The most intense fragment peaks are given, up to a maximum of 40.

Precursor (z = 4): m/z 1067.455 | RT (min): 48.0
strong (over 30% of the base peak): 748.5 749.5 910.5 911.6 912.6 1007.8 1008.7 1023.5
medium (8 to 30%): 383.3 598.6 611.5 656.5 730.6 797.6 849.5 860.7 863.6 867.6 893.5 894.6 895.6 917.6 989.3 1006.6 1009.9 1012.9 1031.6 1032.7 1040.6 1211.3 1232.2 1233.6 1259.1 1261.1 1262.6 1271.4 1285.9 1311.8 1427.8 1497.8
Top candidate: TVTNAEGHTETTKEVVKSEDGSDC[Carbamidomethyl]GDADFDWDHTFSTR, carrying a sodium ion in place of a proton (+21.982 Da) at an undetermined site
Probability correct: 40%
Neutral mass: 4265.791 Da
Peaks accounted for: 611.5 is y_5, 748.5 is y_6, 863.6 is y_7, 1311.8 is y_10, 1497.8 is y_12, 1285.9 is y_22++, 1261.1 is y_33+++, 911.6 is b_9, 1040.6 is b_10, 849.5 is b_16++, 1032.7 is b_19++, 730.6 is y_6-H2O, 1031.6 is y_8-H2O, 893.5 is b_9-H2O, 894.6 is b_9-NH3, 656.5 is b_7-NH3 or y_10++, 749.5 is y_6 13C, 895.6 is b_9-NH3 13C, 912.6 is b_9 13C

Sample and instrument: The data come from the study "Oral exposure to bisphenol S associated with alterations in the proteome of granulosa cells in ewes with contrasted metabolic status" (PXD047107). Organism(s): Ovis aries. Experimental condition: strain: Ile-de-France; material: granulosa cells from preovulatory follicles; fraction: gel band 2. Enzymatic digestion was performed using trypsin. Spectrometer: LTQ Orbitrap Velos. Expect fragment mass errors of up to 0.5 m/z.